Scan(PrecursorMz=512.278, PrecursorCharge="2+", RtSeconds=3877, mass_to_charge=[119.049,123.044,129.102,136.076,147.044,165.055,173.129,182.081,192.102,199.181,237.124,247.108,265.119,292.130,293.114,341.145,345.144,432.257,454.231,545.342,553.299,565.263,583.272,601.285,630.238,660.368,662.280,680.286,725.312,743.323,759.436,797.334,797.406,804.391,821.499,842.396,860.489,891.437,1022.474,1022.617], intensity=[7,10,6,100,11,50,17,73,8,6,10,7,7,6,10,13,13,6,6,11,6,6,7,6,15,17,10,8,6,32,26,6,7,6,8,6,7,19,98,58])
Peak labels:
432.257 y4
545.342 y5 +L
660.368 y6 +D
759.436 y7 +V
860.489 y8 +T
265.119 b2 +YT
247.108 b2-H2O
237.124 a2
136.076 immonium Y
Best hit: YTVDLGRTV
Confidence: 0.99
Mods: none
Chemical formula: C45H74N12O15
Calculated monoisotopic mass: 1022.5397 Da
Intensity explained: 26%
Cleavages seen: 5 of 8
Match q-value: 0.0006
Protein match: Polymeric immunoglobulin receptor (PIGR, P01833)

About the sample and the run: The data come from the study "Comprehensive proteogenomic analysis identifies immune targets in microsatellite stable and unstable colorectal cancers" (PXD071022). The analysed material came from Homo sapiens. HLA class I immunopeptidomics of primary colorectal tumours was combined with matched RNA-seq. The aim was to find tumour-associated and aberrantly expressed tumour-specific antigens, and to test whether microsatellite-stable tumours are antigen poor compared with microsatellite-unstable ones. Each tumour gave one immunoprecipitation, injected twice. Which protease was used? None; the peptides were measured undigested. Acquired on Orbitrap Ascend.